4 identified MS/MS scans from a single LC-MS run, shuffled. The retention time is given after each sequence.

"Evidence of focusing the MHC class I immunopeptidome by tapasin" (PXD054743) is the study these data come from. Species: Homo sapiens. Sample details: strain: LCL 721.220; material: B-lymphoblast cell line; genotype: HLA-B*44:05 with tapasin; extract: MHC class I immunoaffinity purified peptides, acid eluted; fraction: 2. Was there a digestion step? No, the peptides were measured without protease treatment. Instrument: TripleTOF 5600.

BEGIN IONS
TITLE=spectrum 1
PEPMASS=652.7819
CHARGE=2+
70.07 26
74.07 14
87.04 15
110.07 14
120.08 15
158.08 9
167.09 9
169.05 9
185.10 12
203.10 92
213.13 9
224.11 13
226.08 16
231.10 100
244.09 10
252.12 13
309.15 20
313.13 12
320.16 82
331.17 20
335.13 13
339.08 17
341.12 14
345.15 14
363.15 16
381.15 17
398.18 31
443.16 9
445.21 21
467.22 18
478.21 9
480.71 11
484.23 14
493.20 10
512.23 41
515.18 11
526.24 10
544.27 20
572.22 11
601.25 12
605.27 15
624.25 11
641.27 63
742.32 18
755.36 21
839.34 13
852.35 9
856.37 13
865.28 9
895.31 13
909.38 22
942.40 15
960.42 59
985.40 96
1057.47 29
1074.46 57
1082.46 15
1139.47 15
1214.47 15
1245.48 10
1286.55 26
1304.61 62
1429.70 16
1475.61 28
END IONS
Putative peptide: TENPYHNEPGF - 0.99
Peak identities: 110.07 -> imm. H, 203.10 -> a2, 226.08 -> EN-H2O internal, 231.10 -> b2, 244.09 -> EN internal, 320.16 -> y3, 345.15 -> b3, 363.15 -> b6-NH3^2, 398.18 -> PYH internal, 480.71 -> y8^2, 493.20 -> b8^2, 605.27 -> b5, 641.27 -> PYHNE internal, 742.32 -> b6, 839.34 -> b7-NH3, 856.37 -> b7, 942.40 -> y8-H2O, 960.42 -> y8, 985.40 -> b8, 1074.46 -> y9, 1082.46 -> b9, 1139.47 -> b10
RT (min): 34.3

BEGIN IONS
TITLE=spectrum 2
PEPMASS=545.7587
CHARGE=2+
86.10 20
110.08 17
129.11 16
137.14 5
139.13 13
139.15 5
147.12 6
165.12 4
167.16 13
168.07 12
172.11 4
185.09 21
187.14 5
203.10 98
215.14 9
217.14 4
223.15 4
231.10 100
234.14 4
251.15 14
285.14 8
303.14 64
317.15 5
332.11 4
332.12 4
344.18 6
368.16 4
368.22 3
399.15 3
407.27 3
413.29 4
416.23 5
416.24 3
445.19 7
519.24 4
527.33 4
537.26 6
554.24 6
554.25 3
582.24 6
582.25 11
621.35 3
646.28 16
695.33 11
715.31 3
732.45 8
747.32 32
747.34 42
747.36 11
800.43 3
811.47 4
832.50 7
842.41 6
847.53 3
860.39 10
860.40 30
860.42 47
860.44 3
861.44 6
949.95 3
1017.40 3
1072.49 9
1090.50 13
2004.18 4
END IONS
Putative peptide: TEITDDLHF - 0.99
Peak identities: 187.14 -> IT-CO internal, 203.10 -> a2, 215.14 -> IT internal, 223.15 -> LH-CO internal, 231.10 -> b2, 251.15 -> LH internal, 285.14 -> y2-H2O, 303.14 -> y2, 332.11 -> TDD internal, 344.18 -> b3, 416.23 -> y3, 445.19 -> ITDD internal, 646.28 -> y5, 747.34 -> y6, 842.41 -> y7-H2O, 860.42 -> y7, 1090.50 -> precursor
RT (min): 49.9

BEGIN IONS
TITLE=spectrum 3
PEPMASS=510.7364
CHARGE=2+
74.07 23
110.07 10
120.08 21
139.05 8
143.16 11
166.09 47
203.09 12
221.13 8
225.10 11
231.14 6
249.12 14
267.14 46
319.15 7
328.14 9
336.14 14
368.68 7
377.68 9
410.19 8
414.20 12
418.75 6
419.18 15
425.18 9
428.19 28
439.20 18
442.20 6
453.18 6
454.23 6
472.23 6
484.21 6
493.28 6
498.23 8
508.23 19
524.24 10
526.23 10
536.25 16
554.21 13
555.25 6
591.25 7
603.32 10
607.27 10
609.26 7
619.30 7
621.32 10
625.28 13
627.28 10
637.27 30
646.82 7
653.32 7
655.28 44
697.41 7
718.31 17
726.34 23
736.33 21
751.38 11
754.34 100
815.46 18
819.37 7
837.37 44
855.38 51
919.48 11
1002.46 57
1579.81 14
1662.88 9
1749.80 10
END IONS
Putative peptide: TEAHSEVTF - 0.95
Peak identities: 110.07 -> imm. H, 120.08 -> imm. F, 166.09 -> y1, 225.10 -> HS internal, 249.12 -> y2-H2O, 267.14 -> y2, 328.14 -> b6^2, 377.68 -> b7^2, 419.18 -> b8-H2O^2, 425.18 -> EAHS internal, 428.19 -> b8^2, 439.20 -> b4, 508.23 -> b5-H2O, 526.23 -> b5, 627.28 -> a6, 637.27 -> b6-H2O, 655.28 -> b6, 736.33 -> b7-H2O, 754.34 -> b7, 837.37 -> b8-H2O, 855.38 -> b8
RT (min): 31.6

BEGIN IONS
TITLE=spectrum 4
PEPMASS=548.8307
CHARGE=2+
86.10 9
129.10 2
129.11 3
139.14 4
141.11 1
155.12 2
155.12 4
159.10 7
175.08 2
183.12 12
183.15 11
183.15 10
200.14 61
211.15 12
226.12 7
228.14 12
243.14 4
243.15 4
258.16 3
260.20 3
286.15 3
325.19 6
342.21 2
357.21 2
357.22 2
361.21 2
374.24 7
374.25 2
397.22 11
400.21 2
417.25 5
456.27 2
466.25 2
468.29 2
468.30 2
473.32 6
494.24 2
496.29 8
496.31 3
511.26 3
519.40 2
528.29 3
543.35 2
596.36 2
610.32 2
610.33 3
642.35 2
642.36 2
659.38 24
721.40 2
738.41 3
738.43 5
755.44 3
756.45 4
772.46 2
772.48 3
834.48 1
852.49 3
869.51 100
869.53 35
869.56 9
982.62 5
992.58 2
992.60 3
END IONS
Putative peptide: NLPIWVNKL - 0.99
Peak identities: 159.10 -> imm. W, 200.14 -> a2, 228.14 -> b2, 260.20 -> y2, 325.19 -> b3, 342.21 -> VNK internal, 357.21 -> y3-NH3, 374.24 -> y3, 456.27 -> y4-NH3, 473.32 -> y4, 496.29 -> PIWV internal, 642.36 -> y5-NH3, 659.38 -> y5, 738.43 -> PIWVNK internal, 755.44 -> y6-NH3, 772.48 -> y6, 852.49 -> y7-NH3, 869.53 -> y7, 982.62 -> y8
RT (min): 57.4